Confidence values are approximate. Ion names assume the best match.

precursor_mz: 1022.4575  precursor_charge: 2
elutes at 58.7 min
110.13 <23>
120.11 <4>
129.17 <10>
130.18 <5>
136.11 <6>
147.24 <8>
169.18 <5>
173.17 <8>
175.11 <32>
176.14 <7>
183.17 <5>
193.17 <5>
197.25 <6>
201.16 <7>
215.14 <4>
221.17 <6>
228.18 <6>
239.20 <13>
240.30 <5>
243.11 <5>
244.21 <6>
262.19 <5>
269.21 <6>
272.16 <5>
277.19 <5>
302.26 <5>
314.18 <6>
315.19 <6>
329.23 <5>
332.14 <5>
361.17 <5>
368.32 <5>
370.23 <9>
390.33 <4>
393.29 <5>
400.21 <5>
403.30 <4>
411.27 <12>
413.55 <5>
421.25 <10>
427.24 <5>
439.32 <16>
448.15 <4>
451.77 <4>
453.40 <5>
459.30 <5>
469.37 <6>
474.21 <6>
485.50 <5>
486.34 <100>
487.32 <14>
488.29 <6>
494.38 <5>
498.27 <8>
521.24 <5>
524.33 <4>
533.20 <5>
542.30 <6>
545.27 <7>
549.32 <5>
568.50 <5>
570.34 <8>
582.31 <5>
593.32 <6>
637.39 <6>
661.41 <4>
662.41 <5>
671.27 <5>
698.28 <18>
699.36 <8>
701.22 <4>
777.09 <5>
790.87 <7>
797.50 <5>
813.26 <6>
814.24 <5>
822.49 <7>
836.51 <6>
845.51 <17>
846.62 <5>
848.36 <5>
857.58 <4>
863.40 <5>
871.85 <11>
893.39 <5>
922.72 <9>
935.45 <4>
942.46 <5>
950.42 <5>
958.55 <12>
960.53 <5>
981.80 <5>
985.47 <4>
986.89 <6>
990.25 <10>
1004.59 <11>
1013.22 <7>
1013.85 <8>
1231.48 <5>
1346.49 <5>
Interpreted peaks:
| m/z | ion |
|---|---|
| 175.11 | y1 +R |
| 486.34 | y4 +PVD |
| 845.51 | y7 +FPD |
| 960.53 | y8 +N[Deamidated] |
| 871.85 | y15++ |
| 922.72 | y16++ +T |
| 201.16 | b2 +TV |
| 302.26 | b3 +T |
| 439.32 | b4 +H |
| 570.34 | b5 +M |
| 272.16 | y2-H2O |
| 469.37 | y4-NH3 |
| 183.17 | b2-H2O |
| 421.25 | b4-H2O |
| 173.17 | a2 |
| 411.27 | a4 |
| 542.30 | a5 |
| 985.47 | a9 |
| 698.28 | y6 or b6 |
| 1013.85 | parent-H2O++ |
| 110.13 | imm. H |
| 120.11 | imm. F |
| 487.32 | y4 iso1 |
| 846.62 | y7 iso1 |
Interpretation: TVTHMQDEAAN[Deamidated]FPDPVDR
Match probability: 0.90
Elemental formula: C86H130N24O32S; Mass error: +0.0 ppm; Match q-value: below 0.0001

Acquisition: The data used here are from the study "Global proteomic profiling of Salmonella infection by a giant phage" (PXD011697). The sample analysed here came from Salmonella phage SPN3US. Experimental condition: material: cells; medium: M9CA medium with glucose. Enzymatic digestion was performed using trypsin. Data acquired on Orbitrap Fusion Lumos. Fragment m/z values are accurate only to about 0.5.